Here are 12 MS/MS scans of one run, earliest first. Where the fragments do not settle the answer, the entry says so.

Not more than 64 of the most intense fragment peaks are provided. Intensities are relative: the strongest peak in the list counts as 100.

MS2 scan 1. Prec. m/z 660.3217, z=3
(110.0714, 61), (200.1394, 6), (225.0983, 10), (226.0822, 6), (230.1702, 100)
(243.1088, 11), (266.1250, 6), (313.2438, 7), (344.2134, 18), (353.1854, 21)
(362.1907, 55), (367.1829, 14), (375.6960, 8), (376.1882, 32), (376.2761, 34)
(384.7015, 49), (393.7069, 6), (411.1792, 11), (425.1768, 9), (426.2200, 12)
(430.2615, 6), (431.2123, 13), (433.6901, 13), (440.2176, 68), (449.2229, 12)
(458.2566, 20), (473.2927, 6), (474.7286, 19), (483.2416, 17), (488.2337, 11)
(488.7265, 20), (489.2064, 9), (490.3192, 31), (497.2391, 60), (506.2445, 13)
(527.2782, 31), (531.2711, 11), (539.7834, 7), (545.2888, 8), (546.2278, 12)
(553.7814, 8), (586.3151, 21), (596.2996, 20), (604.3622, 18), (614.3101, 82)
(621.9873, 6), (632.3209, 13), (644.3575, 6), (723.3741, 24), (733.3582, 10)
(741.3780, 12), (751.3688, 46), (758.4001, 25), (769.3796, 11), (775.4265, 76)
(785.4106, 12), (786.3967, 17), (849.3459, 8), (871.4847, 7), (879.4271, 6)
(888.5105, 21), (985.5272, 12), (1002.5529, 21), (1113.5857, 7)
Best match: [+229.1629]-NNSS[+79.9663]HQNINGNNK[+229.1629], probability 80% or [+229.1629]-NNS[+79.9663]SHQNINGNNK[+229.1629], probability 20%
Taxon: Plasmodium falciparum
Peak identities for the first candidate: imm H (110.0714) | whole tag (230.1702) | int(QN) (243.1088) | int(HQ) (266.1250) | b1 (344.2134) | b5-98(2+) (376.1882) | y1 (376.2761) | b5(2+) (425.1768) | a2 (430.2615) | b6-98(2+) (440.2176) | b2 (458.2566) | y2-17 (473.2927) | b6(2+) (489.2064) | y2 (490.3192) | b7-98(2+) (497.2391) | b3-18 (527.2782) | b3 (545.2888) | b7(2+) (546.2278) | b8-98(2+) (553.7814) | y3 (604.3622) | b4-98 (614.3101) | y4-17 (644.3575) | b5-98 (751.3688) | y5-17 (758.4001) | y5 (775.4265) | b5 (849.3459) | y6-17 (871.4847) | b6-98 (879.4271) | y6 (888.5105) | y7-17 (985.5272) | y7 (1002.5529) | y8-17 (1113.5857)

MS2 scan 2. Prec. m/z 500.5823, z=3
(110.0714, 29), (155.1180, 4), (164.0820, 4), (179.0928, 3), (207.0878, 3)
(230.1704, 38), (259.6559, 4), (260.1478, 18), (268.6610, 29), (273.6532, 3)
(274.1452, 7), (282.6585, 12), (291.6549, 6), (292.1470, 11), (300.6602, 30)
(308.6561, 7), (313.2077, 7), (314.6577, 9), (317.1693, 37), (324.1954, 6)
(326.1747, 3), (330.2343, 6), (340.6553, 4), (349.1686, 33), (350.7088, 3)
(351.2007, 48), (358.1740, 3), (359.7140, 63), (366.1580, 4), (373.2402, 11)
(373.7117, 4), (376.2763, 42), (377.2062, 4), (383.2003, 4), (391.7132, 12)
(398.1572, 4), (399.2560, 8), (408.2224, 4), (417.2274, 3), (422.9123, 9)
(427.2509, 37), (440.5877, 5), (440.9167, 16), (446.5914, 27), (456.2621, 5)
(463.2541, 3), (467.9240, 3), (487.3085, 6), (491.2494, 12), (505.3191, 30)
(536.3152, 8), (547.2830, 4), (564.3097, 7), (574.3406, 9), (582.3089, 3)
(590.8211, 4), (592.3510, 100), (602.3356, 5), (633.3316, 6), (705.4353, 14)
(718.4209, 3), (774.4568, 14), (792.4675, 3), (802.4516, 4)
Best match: [+229.1629]-M[+15.9949]NHS[+79.9663]ISEK[+229.1629], probability 99%
Theoretical neutral mass: 1498.7257 Da | Error: -0.4 ppm | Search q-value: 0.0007 | Taxon: Plasmodium falciparum | Order taken from the database: none
Peak identities: imm H (110.0714) | whole tag (230.1704) | b3(2+) (314.6577) | b4-98(2+) (349.1686) | y1 (376.2763) | b1 (377.2062) | b4(2+) (398.1572) | b2-64 (427.2509) | y6-98(2+) (456.2621) | a2 (463.2541) | p-98(3+) (467.9240) | y2-18 (487.3085) | b2 (491.2494) | y2 (505.3191) | b3-64 (564.3097) | y3-18 (574.3406) | y3 (592.3510) | y4 (705.4353) | y5-98 (774.4568)

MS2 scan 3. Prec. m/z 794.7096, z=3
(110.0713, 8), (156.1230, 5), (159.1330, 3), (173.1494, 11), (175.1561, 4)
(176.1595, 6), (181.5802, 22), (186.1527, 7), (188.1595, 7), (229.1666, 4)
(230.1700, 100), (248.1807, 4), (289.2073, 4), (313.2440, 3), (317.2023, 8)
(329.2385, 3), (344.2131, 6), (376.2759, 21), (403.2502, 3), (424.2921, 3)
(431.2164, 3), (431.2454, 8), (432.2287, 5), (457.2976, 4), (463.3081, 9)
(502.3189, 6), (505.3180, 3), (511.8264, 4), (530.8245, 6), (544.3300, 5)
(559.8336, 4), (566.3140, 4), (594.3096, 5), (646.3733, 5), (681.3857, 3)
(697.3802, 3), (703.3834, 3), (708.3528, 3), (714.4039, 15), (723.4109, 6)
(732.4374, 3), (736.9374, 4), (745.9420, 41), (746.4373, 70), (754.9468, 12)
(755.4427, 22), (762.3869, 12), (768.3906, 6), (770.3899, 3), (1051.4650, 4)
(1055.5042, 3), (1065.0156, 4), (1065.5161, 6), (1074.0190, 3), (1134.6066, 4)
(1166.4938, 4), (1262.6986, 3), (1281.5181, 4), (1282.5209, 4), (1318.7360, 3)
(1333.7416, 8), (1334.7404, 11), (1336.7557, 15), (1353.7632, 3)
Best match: [+229.1629]-SNYNNNDDDK[+229.1629]NS[+79.9663]SK[+229.1629], probability 95%
Theoretical neutral mass: 2381.1105 Da | Error: -1.5 ppm | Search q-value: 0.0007 | Taxon: Plasmodium falciparum | Order taken from the database: N5-D7, K10-S12
Peak identities: whole tag (230.1700) | a1 (289.2073) | b1 (317.2023) | y1 (376.2759) | a2 (403.2502) | b2 (431.2454) | y2 (463.3081) | y5-98(2+) (502.3189) | y6-98(2+) (559.8336) | a3 (566.3140) | b3 (594.3096) | y4-98 (646.3733) | b4 (708.3528) | b7 (1051.4650) | b8 (1166.4938) | b9 (1281.5181) | b9 isotope (1282.5209)

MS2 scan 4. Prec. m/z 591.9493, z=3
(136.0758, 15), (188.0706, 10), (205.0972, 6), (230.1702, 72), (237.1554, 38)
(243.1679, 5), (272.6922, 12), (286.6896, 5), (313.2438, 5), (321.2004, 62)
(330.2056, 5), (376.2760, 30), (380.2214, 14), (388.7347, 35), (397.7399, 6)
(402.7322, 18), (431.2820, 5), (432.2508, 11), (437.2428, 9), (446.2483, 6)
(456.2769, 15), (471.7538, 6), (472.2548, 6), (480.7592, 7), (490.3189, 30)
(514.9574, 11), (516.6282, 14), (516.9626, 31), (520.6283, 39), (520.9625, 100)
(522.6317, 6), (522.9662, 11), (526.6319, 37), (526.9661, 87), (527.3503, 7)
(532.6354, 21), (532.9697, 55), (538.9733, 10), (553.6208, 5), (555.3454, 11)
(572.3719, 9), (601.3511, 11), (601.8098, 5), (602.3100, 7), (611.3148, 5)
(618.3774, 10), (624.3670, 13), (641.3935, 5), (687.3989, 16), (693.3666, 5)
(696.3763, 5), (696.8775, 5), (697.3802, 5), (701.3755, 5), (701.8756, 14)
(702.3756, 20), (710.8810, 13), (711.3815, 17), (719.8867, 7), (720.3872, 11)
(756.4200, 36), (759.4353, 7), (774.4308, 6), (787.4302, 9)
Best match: [+229.1629]-SRVS[+79.9663]YSS[+79.9663]QNK[+229.1629], probability 95%
Theoretical neutral mass: 1772.8265 Da | Error: -0.3 ppm | Taxon: Plasmodium falciparum | Order taken from the database: S1-R2, S4-S7
Peak identities: imm Y (136.0758) | whole tag (230.1702) | b2(2+) (237.1554) | b3(2+) (286.6896) | b4-98(2+) (321.2004) | y1 (376.2760) | b5-98(2+) (402.7322) | b6-98(2+) (446.2483) | b2-17 (456.2769) | y2 (490.3189) | b3-17 (555.3454) | b3 (572.3719) | y3-17 (601.3511) | y3 (618.3774) | b4-98 (641.3935) | y4-98 (687.3989) | y5-98 (774.4308)

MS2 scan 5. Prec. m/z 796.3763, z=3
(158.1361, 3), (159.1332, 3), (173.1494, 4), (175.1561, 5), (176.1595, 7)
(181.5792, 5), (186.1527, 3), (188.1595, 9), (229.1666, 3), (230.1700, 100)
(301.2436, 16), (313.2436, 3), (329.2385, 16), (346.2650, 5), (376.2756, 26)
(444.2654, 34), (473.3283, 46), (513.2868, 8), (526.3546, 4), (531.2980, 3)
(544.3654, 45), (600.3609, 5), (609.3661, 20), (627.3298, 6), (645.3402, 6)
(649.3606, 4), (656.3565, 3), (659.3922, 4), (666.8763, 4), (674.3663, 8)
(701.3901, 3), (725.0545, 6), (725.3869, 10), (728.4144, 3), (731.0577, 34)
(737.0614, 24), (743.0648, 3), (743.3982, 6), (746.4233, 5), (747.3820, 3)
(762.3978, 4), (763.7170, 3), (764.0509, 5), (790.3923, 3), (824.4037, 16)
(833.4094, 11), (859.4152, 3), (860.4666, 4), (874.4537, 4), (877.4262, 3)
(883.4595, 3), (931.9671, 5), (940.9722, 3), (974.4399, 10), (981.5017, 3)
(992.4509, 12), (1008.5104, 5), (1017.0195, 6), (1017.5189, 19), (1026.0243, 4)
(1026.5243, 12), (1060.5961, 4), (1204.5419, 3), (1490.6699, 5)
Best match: [+229.1629]-VDSNY[+79.9663]S[+79.9663]DK[+229.1629]NSDAPK[+229.1629], probability 40% or [+229.1629]-VDS[+79.9663]NYS[+79.9663]DK[+229.1629]NSDAPK[+229.1629], probability 40% or [+229.1629]-VDSNYS[+79.9663]DK[+229.1629]NS[+79.9663]DAPK[+229.1629], probability 10% or [+229.1629]-VDS[+79.9663]NYSDK[+229.1629]NS[+79.9663]DAPK[+229.1629], probability 5%
Taxon: Plasmodium falciparum
Peak identities for the first candidate: whole tag (230.1700) | a1 (301.2436) | b1 (329.2385) | y1 (376.2756) | b2 (444.2654) | y2 (473.3283) | b3-18 (513.2868) | y3-18 (526.3546) | b3 (531.2980) | y3 (544.3654) | y7-18(2+) (600.3609) | y7(2+) (609.3661) | b4-18 (627.3298) | b4 (645.3402) | y4 (659.3922) | y8(2+) (666.8763) | int(DK[+229.1629]NS) (674.3663) | y9-98(2+) (701.3901) | y5-18 (728.4144) | y5 (746.4233) | p-98(3+) (763.7170) | p-98(3+) isotope (764.0509) | y6 (860.4666)

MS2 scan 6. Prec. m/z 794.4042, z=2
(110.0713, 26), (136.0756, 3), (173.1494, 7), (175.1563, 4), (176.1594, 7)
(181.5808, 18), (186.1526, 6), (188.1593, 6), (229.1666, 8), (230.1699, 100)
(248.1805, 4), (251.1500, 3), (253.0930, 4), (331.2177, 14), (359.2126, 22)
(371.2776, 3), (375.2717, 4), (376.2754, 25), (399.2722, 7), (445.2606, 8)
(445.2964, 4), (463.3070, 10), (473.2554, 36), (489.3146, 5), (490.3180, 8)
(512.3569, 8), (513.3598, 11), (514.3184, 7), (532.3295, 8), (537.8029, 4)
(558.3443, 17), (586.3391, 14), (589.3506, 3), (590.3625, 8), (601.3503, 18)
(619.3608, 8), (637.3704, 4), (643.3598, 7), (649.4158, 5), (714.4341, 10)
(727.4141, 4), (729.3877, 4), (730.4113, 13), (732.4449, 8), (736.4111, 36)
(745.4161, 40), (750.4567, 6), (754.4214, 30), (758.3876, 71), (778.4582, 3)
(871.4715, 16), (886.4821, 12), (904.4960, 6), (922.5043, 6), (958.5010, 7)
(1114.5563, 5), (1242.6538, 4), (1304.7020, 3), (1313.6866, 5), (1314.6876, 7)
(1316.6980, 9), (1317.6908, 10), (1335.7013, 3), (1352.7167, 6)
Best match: [+229.1629]-ENIGDISS[+79.9663]SK[+229.1629], probability 95%
Theoretical neutral mass: 1586.7959 Da | Error: -1.3 ppm | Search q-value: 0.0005 | Taxon: Plasmodium falciparum | Order taken from the database: none
Peak identities: whole tag (230.1699) | a1 (331.2177) | b1 (359.2126) | y1 (376.2754) | a2 (445.2606) | y2-18 (445.2964) | y2 (463.3070) | b2 (473.2554) | y3-98 (532.3295) | a3 (558.3443) | b3 (586.3391) | y4-98 (619.3608) | b4 (643.3598) | y5-98 (732.4449) | p-98(2+) (745.4161) | b5 (758.3876) | b6 (871.4715) | y7-98 (904.4960) | b7 (958.5010) | b9-98 (1114.5563)

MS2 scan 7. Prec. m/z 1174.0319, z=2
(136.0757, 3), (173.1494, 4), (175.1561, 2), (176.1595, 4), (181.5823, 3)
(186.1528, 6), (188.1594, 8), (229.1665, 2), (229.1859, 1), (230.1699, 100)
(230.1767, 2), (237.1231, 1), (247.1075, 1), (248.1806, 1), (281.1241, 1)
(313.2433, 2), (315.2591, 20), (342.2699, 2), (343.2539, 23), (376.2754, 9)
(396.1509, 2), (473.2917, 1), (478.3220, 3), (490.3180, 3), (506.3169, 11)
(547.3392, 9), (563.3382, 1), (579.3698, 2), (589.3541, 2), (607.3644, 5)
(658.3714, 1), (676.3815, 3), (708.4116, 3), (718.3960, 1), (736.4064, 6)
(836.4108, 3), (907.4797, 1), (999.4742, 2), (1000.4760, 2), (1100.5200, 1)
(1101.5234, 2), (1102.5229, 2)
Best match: [+229.1629]-IYTET[+79.9663]SQDTYC[+57.0215]EGNK[+229.1629], probability 55% or [+229.1629]-IYTETS[+79.9663]QDTYC[+57.0215]EGNK[+229.1629], probability 45%
Taxon: Plasmodium falciparum
Peak identities for the first candidate: imm Y (136.0757) | whole tag (230.1699) | a1 (315.2591) | b1 (343.2539) | y1 (376.2754) | y2-17 (473.2917) | a2 (478.3220) | y2 (490.3180) | b2 (506.3169) | y3 (547.3392) | a3 (579.3698) | b3-18 (589.3541) | b3 (607.3644) | y4-18 (658.3714) | y4 (676.3815) | a4 (708.4116) | b4-18 (718.3960) | b4 (736.4064) | y5 (836.4108) | y6 (999.4742) | y7 (1100.5200)

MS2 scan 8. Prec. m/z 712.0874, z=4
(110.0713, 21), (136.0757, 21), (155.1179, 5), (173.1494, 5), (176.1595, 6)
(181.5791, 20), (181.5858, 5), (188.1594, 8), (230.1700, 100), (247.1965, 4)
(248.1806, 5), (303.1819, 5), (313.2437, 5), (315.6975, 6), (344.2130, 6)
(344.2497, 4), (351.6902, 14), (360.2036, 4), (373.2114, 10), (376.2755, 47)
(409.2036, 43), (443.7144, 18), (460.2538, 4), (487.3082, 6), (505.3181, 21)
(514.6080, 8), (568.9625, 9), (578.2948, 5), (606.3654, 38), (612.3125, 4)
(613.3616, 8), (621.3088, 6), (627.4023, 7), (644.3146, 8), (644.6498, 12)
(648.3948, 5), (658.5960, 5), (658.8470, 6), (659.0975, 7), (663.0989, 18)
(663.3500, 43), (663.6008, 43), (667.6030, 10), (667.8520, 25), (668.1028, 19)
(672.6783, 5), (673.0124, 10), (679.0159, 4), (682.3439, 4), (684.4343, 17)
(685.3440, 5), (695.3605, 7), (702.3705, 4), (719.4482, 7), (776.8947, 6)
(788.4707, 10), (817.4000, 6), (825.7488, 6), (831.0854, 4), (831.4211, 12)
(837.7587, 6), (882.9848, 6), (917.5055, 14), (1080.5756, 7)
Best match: [+229.1629]-NSRDDS[+79.9663]YK[+229.1629]YYES[+79.9663]ITEK[+229.1629], probability 85% or [+229.1629]-NSRDDSY[+79.9663]K[+229.1629]YYES[+79.9663]ITEK[+229.1629], probability 5%
Theoretical neutral mass: 2844.3229 Da | Error: -0.8 ppm | Taxon: Plasmodium falciparum | Order taken from the database: S2-D4, S6-S12
Peak identities for the first candidate: imm Y (136.0757) | whole tag (230.1700) | b1 (344.2130) | b4(2+) (351.6902) | y1 (376.2755) | b5(2+) (409.2036) | b6-98(2+) (443.7144) | y2-18 (487.3082) | y2 (505.3181) | y3 (606.3654) | b4-17 (685.3440) | b4 (702.3705) | y4 (719.4482) | y5-98 (788.4707) | b5 (817.4000) | y6-98 (917.5055) | y7-98 (1080.5756)

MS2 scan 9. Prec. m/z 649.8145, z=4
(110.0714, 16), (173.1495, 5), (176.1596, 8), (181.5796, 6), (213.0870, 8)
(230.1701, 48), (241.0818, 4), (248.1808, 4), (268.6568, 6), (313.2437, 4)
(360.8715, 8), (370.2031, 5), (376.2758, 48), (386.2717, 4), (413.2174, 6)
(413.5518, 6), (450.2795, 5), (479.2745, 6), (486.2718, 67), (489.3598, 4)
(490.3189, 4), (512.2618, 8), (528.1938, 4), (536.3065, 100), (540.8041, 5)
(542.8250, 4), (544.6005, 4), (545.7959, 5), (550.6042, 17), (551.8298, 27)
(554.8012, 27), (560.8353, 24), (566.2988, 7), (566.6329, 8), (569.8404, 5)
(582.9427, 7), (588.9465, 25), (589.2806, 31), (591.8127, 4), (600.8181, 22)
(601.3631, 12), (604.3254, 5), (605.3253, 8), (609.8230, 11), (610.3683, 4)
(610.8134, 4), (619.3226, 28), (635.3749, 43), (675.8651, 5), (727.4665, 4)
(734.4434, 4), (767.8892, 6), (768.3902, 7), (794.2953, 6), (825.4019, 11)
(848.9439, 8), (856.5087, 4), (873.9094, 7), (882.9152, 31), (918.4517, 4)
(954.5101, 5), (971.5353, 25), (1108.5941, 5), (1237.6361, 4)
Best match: [+229.1629]-RVLEEDHEIS[+79.9663]DDDVVC[+57.0215]K[+229.1629], probability 99%
Theoretical neutral mass: 2595.2293 Da | Error: -0.2 ppm | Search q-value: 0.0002 | Taxon: Plasmodium falciparum | Order taken from the database: V2-E4, S10-D13
Peak identities: imm H (110.0714) | whole tag (230.1701) | y2(2+) (268.6568) | b7(3+) (370.2031) | y1 (376.2758) | b1 (386.2717) | b8(3+) (413.2174) | b8(3+) isotope (413.5518) | b6(2+) (486.2718) | y2 (536.3065) | b7-18(2+) (545.7959) | b7(2+) (554.8012) | b8-17(2+) (610.8134) | b8(2+) (619.3226) | y3 (635.3749) | b9(2+) (675.8651) | b4 (727.4665) | y4 (734.4434) | b11-98(2+) (767.8892) | b11-98(2+) isotope (768.3902) | b12-98(2+) (825.4019) | b5 (856.5087) | b13-98(2+) (882.9152) | b6-17 (954.5101) | b6 (971.5353) | b7 (1108.5941) | b8 (1237.6361)

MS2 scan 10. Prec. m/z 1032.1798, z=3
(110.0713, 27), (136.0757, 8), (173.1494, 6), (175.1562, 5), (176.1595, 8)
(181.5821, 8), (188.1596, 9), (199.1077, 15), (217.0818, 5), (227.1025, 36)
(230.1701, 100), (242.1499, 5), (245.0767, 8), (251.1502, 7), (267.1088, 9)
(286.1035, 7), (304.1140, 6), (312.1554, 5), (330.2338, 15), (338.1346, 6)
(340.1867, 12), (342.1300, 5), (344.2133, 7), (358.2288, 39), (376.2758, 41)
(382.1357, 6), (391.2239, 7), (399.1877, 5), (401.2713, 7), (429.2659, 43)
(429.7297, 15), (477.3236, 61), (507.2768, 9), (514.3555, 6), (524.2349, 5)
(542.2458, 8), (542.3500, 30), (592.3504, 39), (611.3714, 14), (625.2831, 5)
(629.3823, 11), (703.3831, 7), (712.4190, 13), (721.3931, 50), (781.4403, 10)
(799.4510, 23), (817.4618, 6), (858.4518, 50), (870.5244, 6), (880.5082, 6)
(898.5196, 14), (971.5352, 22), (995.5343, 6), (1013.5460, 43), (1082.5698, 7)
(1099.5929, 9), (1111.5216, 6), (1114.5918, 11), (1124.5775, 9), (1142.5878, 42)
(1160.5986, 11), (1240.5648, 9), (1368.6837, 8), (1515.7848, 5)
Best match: [+229.1629]-QALST[+79.9663]SVDEPELSDTLQLHEDTK[+229.1629], probability 50% or [+229.1629]-QALSTS[+79.9663]VDEPELSDTLQLHEDTK[+229.1629], probability 35% or [+229.1629]-QALS[+79.9663]TSVDEPELSDTLQLHEDTK[+229.1629], probability 10%
Taxon: Plasmodium falciparum
Peak identities for the first candidate: imm H (110.0713) | int(EP-28) (199.1077) | int(DT) (217.0818) | int(EP) (227.1025) | whole tag (230.1701) | int(LQ) (242.1499) | int(DE) (245.0767) | int(LH) (251.1502) | int(HE) (267.1088) | int(SDT-18) (286.1035) | int(SDT) (304.1140) | a1 (330.2338) | int(PEL) (340.1867) | int(DEP) (342.1300) | b1 (358.2288) | y1 (376.2758) | int(LST[+79.9663]) (382.1357) | a2 (401.2713) | b2 (429.2659) | y5(2+) (429.7297) | y2 (477.3236) | a3 (514.3555) | int(PELSD) (542.2458) | b3 (542.3500) | y3 (592.3504) | b4-18 (611.3714) | b4 (629.3823) | y4-18 (703.3831) | b5-98 (712.4190) | y4 (721.3931) | b6-98 (799.4510) | y5 (858.4518) | b7-98 (898.5196) | y6 (971.5352) | b8-98 (1013.5460) | y7-17 (1082.5698) | y7 (1099.5929) | b8 (1111.5216) | b9-98 (1142.5878) | b9 (1240.5648) | b11-98 (1368.6837) | y11 (1515.7848)

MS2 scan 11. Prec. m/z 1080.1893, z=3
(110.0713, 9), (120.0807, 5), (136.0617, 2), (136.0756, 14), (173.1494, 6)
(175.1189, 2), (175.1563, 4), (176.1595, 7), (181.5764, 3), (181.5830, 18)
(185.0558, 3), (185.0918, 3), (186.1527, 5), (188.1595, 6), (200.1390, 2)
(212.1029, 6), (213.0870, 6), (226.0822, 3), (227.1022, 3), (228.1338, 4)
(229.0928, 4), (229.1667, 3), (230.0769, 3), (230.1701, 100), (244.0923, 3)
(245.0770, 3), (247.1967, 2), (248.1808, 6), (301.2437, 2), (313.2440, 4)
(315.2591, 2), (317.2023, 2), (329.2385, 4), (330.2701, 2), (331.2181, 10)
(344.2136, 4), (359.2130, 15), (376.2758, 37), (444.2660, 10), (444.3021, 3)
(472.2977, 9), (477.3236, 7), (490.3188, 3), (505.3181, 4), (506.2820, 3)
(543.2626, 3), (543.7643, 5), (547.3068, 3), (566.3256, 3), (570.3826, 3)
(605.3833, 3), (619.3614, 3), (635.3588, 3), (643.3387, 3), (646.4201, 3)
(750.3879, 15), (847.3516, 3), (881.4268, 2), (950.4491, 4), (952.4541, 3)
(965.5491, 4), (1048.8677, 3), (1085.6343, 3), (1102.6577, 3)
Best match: [+229.1629]-ELYDMS[+79.9663]YENNLNNEVLNVENRK[+229.1629], probability 70% or [+229.1629]-ELYDMSY[+79.9663]ENNLNNEVLNVENRK[+229.1629], probability 20%
Taxon: Plasmodium falciparum
Peak identities for the first candidate: imm Y (136.0756) | whole tag (230.1701) | a1 (331.2181) | b1 (359.2130) | y1 (376.2758) | a2 (444.3021) | b2 (472.2977) | b3 (635.3588) | y3 (646.4201) | b4 (750.3879) | b5 (881.4268) | b6-98 (950.4491)

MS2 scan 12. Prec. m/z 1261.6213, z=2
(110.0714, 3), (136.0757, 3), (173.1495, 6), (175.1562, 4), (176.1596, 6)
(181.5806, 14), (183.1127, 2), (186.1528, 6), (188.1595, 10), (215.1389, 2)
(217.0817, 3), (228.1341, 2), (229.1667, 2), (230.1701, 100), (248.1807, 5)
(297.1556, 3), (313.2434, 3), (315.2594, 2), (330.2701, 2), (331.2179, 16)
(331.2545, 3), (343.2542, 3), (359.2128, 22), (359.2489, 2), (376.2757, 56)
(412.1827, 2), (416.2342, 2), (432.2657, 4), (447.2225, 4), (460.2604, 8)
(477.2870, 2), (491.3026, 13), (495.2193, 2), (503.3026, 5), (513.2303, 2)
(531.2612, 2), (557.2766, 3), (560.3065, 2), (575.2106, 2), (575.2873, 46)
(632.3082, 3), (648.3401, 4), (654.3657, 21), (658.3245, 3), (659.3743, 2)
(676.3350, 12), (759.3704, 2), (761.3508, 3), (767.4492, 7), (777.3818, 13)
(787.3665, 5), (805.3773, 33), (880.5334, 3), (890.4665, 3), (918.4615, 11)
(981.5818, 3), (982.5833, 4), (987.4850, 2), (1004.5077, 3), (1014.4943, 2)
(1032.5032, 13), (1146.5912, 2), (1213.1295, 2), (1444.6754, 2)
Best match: [+229.1629]-ETDTELNLS[+79.9663]NDTLIYDK[+229.1629], probability 98%
Theoretical neutral mass: 2521.2242 Da | Error: +1.5 ppm | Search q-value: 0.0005 | Taxon: Plasmodium falciparum | Order taken from the database: L8-D11
Peak identities: imm Y (136.0757) | int(TL) (215.1389) | int(TD) (217.0817) | int(LN) (228.1341) | whole tag (230.1701) | a1 (331.2179) | b1 (359.2128) | y1-17 (359.2489) | y1 (376.2757) | a2 (432.2657) | b2 (460.2604) | y2 (491.3026) | b3-18 (557.2766) | b3 (575.2873) | a4 (648.3401) | y3 (654.3657) | b4-18 (658.3245) | b4 (676.3350) | y4 (767.4492) | a5 (777.3818) | b5-18 (787.3665) | b5 (805.3773) | y5 (880.5334) | a6 (890.4665) | b6 (918.4615) | y6 (981.5818) | a7 (1004.5077) | b7-18 (1014.4943) | b7 (1032.5032)

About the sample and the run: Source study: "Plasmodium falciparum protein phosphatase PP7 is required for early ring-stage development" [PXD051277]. Sample: Plasmodium falciparum 3D7. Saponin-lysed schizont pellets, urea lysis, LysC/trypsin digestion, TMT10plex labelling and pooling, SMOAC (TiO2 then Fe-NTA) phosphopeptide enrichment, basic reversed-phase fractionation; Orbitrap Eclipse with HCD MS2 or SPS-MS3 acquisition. Sample details: strain: 3D7 DiCre PP7-HA:loxP; material: schizonts (saponin-lysed parasite pellet); medium: RPMI 1640 with Albumax II in human erythrocytes; extract: SMOAC phosphopeptide enrichment, basic reversed-phase fractionation; tmt channels: vehicle (DMSO) vs rapamycin-induced PP7 disruption, 5 each; fraction: fraction 4. The protease used was trypsin. Precursors were fragmented using HCD; instrument: Orbitrap Eclipse.